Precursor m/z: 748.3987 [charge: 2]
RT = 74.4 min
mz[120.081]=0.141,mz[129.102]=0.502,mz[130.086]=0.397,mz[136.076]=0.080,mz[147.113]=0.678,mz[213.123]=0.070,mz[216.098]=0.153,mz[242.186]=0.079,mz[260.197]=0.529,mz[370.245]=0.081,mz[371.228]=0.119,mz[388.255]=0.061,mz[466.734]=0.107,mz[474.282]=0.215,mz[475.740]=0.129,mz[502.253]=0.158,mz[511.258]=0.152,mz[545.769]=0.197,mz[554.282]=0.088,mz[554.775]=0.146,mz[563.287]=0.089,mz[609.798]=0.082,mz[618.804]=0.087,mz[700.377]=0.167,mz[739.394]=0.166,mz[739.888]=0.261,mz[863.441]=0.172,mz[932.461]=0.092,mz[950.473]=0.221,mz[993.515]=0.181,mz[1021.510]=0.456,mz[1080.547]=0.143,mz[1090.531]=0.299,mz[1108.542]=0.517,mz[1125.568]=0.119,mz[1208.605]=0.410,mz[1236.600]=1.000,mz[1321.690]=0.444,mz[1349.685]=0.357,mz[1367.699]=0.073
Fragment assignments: 120.08 -> immonium F, 129.10 -> y1-H2O, 130.09 -> y1-NH3, 136.08 -> immonium Y, 147.11 -> y1, 216.10 -> internal SQ, 242.19 -> y2-H2O, 260.20 -> y2, 370.25 -> y3-H2O, 371.23 -> y3-NH3, 388.26 -> y3, 466.73 -> b8-H2O(2+), 474.28 -> b4, 475.74 -> b8(2+), 502.25 -> b9-H2O(2+), 511.26 -> b9(2+), 545.77 -> b10-H2O(2+), 554.78 -> b10(2+), 609.80 -> b11-H2O(2+), 618.80 -> b11(2+), 700.38 -> b6, 739.39 -> precursor-H2O(2+), 739.89 -> precursor-NH3(2+), 863.44 -> b7, 932.46 -> b8-H2O, 950.47 -> b8, 993.52 -> a9, 1021.51 -> b9, 1080.55 -> a10, 1090.53 -> b10-H2O, 1108.54 -> b10, 1208.61 -> a11, 1236.60 -> b11, 1321.69 -> a12, 1349.69 -> b12
Hits:
- LGFRPEYSASQLK (very high, 99%)
Monoisotopic mass: 1494.7831 Da
Precursor error: -0.2 ppm
Matched intensity: 95%
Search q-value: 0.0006
Protein's organism: Homo sapiens
Observed mass: 1494.783 Da
Cleavage: one end was not made by the enzyme

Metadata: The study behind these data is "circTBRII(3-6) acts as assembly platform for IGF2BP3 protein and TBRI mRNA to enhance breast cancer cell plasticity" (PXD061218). Organism(s): Homo sapiens. Recorded for this sample: strain: MDA-MB-231; material: cell lysate; extract: RNA pull-down with biotinylated antisense probe, on-bead tryptic digest. The sample was digested using trypsin. The measurements used Orbitrap Exploris 480 as the mass spectrometer and HCD for fragmentation.